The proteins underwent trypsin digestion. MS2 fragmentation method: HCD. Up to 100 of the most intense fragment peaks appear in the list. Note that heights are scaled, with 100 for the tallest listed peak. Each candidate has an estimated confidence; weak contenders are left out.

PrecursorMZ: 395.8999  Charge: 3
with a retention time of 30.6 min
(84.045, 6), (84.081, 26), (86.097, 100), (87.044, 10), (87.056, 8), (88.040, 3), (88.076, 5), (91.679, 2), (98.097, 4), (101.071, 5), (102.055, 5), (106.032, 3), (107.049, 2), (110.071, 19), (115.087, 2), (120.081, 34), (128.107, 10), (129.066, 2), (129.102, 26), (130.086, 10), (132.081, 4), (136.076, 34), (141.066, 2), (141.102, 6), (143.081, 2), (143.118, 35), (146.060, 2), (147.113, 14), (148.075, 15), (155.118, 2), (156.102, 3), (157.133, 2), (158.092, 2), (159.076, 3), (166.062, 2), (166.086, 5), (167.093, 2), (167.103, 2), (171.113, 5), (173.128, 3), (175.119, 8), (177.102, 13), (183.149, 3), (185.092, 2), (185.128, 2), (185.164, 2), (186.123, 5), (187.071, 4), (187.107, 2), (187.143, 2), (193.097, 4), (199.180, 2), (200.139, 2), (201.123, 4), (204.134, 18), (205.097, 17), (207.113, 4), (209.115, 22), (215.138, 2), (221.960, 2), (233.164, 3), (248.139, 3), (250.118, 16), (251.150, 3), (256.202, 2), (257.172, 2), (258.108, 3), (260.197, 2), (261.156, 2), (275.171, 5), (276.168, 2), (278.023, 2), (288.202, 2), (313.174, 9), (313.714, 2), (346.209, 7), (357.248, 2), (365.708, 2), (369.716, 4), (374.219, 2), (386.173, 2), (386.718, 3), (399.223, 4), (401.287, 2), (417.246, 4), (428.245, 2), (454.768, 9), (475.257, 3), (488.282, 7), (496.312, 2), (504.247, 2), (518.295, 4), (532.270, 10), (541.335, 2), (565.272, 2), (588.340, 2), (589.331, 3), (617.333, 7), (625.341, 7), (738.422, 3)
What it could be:
  (+57.02)-LKELIGEAAGK [0.75]
Fragment ions:
* 84.045 = immonium E-H2O
* 84.081 = immonium K-NH3
* 86.097 = immonium L/I
* 102.055 = immonium E
* 129.102 = y1-H2O
* 130.086 = y1-NH3
* 141.102 = b2-H2O++
* 143.118 = a1
* 147.113 = y1
* 171.113 = b1
* 186.123 = y2-H2O
* 187.107 = y2-NH3
* 204.134 = y2
* 258.108 = internal-GEA
* 275.171 = y3
* 346.209 = y4
* 428.245 = b3
* 532.270 = y6
* 541.335 = b4